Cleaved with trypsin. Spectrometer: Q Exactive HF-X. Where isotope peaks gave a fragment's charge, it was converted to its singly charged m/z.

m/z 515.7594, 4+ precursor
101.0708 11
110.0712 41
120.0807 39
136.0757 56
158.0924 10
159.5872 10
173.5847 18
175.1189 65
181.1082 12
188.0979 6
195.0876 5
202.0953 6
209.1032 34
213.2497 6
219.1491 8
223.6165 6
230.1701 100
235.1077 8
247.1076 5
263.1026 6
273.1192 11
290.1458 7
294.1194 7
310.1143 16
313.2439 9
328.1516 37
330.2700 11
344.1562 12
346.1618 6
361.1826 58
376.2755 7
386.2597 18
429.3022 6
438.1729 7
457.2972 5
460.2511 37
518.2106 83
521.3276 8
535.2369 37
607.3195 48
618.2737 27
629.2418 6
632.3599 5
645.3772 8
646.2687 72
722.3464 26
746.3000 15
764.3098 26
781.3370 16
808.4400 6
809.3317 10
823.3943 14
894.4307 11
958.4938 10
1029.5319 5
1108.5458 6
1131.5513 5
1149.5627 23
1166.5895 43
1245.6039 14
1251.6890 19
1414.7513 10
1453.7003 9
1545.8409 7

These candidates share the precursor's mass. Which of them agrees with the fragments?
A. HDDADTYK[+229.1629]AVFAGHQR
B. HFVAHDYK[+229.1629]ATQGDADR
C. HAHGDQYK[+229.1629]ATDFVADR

Pick C, HAHGDQYK[+229.1629]ATDFVADR. In terms of matched b and y ions, the counts are 1 for A, 3 for B and 19 for C.

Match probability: 99%
Peak labels: 175.12 = y1 +R, 290.15 = y2 +D, 361.18 = y3 +A, 460.25 = y4 +V, 607.32 = y5 +F, 722.35 = y6 +D, 823.39 = y7 +T, 894.43 = y8 +A, 1251.69 = y9 +K[+229.1629], 1414.75 = y10 +Y, 209.10 = b2 +HA, 346.16 = b3 +H, 173.58 = b3++, 202.10 = b4++ +G, 518.21 = b5 +D, 646.27 = b6 +Q, 809.33 = b7 +Y, 1166.59 = b8 +K[+229.1629], 1453.70 = b11 +ATD, 158.09 = y1-NH3, 273.12 = y2-NH3, 344.16 = y3-NH3, 328.15 = b3-H2O, 629.24 = b6-NH3, 1149.56 = b8-NH3, 181.11 = a2, 618.27 = a6, 781.34 = a7, 195.09 = int. HG, 235.11 = int. DF-CO, 263.10 = int. DF, 310.11 = int. HGD, 429.30 = int. K[+229.1629]A, 438.17 = int. HGDQ, 521.33 = int. YK[+229.1629], 645.38 = int. K[+229.1629]ATD, 101.07 = imm Q, 110.07 = imm H, 120.08 = imm F, 136.08 = imm Y, 230.17 = whole tag